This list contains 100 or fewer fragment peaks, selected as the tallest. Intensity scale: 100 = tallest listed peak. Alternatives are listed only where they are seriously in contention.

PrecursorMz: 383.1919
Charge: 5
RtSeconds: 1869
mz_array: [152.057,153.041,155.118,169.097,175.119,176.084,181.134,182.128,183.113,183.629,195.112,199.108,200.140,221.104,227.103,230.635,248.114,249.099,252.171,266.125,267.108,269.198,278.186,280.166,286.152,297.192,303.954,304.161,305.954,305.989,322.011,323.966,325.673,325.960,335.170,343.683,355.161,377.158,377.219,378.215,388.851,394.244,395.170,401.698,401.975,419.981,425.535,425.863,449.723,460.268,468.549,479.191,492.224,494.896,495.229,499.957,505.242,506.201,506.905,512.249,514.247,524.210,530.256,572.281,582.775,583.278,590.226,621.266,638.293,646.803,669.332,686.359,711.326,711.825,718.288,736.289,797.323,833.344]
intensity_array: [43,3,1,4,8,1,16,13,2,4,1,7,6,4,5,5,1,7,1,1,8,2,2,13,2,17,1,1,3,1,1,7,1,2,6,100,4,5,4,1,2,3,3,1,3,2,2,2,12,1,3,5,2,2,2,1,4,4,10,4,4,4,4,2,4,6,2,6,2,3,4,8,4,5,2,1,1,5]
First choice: KAPPPEQHEPDPERER (secure)
Matched intensity: 71% | Bond coverage: 12 of 15 | Protein match: Uncharacterized protein (SPO2499, Q5LQJ1) | Protein positions: 39-54 | Protein's organism: Ruegeria pomeroyi | Measured neutral mass: 1910.923 Da
Peak labels:
169.097: int AP
175.119: y1
182.128: b2-H2O
183.113: b2-NH3
195.112: int PP
199.108: int PE-CO
200.140: b2
227.103: int PE
230.635: y3++
249.099: int HE-H2O
266.125: int QH
267.108: int HE
269.198: a3
280.166: b3-NH3
286.152: y2-H2O
297.192: b3
304.161: y2
335.170: y5-NH3++
343.683: y5++
355.161: int PEQ
377.158: int EQH-H2O
377.219: b4-NH3
388.851: y9+++
394.244: b4
395.170: int EQH
449.723: y7++
460.268: y3
479.191: int HEPD
492.224: int PEQH
505.242: y8-H2O++
506.905: y12+++
512.249: int PERE
514.247: y8++
524.210: int EQHE
572.281: y4-NH3
582.775: y9++
583.278: y9++ 13C
621.266: int PEQHE
638.293: y10-NH3++
646.803: y10++
669.332: y5-NH3
686.359: y5
711.326: y11++
711.825: y11++ 13C

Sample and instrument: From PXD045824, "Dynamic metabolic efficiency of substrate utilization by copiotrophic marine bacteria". The study's record names Alteromonas macleodii and Ruegeria pomeroyi DSS-3. The sample: strain: DSS-3; material: cells; medium: glucose + acetate. Digestion protease: trypsin. The instrument in this experiment was Orbitrap Fusion.